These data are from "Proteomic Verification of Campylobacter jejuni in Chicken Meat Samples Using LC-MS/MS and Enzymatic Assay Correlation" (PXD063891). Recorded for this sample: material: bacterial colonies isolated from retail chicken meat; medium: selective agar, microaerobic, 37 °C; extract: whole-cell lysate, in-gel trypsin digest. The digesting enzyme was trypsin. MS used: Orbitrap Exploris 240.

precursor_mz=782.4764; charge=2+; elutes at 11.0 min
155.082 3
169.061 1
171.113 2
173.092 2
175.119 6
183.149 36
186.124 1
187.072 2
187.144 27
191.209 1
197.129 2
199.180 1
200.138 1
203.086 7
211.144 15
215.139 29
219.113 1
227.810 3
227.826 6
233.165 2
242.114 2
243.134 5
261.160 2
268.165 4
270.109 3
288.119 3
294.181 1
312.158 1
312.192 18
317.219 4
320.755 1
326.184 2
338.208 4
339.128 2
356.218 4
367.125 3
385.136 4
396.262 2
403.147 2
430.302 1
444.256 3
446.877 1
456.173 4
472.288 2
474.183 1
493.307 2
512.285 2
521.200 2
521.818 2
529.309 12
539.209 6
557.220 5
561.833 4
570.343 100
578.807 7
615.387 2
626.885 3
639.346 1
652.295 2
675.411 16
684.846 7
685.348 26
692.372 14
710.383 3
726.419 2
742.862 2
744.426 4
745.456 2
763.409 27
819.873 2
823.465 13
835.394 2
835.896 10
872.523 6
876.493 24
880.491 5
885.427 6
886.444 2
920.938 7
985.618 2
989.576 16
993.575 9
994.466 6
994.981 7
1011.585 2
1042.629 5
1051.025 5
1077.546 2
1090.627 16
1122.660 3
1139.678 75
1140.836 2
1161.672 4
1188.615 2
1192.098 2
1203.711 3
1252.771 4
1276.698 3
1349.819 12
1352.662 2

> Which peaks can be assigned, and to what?
y3 at 317.22 | y4 at 430.30 | y6 at 615.39 | y7 at 744.43 | y8 at 872.52 | y9²⁺ at 493.31 | y10 at 1042.63 | y10²⁺ at 521.82 | y11 at 1139.68 | y11²⁺ at 570.34 | y12 at 1252.77 | y12²⁺ at 626.89 | y13 at 1349.82 | y13²⁺ at 675.41 | b2 at 215.14 | b3 at 312.19 | y7-H2O at 726.42 | y11-NH3 at 1122.66 | y11-NH3²⁺ at 561.83 | b2-H2O at 197.13 | b3-H2O at 294.18 | a2 at 187.14 | int. PG at 155.08 | int. GL at 171.11 | int. LP-CO at 183.15 | int. LP at 211.14 | int. IPG at 268.17 | int. PGLK at 396.26 | int. PGLKEN at 639.35

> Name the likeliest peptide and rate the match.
{"TLPIPGLKENAIGLK": "99%"}

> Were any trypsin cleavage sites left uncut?
Yes, 1: after K8.

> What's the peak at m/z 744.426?
The peak at m/z 744.426 is y7: the last 7 residues (ENAIGLK), charge 1+.

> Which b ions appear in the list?
b2 and b3.